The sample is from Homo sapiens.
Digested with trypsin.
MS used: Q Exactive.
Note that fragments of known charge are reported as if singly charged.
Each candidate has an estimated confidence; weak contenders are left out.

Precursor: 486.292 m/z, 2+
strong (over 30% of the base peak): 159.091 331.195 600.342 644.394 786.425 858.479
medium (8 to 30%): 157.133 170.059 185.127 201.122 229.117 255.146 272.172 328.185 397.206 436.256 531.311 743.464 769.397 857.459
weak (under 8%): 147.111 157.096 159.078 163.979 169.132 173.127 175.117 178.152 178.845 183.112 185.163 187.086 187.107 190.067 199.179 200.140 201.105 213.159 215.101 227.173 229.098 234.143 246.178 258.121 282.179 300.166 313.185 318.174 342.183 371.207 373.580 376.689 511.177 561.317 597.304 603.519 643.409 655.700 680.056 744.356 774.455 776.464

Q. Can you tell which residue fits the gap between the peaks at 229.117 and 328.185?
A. Observed 99.068, residue mass 99.068, matched to valine (V).

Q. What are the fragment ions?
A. 147.11: y1; 234.14: y2; 331.20: y3; 531.31: y5; 644.39: y6; 743.46: y7; 229.12: b2; 328.19: b3; 313.19: y3-18; 201.12: a2

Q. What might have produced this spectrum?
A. IDVISIPSK
Conf.: 0.99
Runners-up: none

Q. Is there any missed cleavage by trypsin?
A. It has none.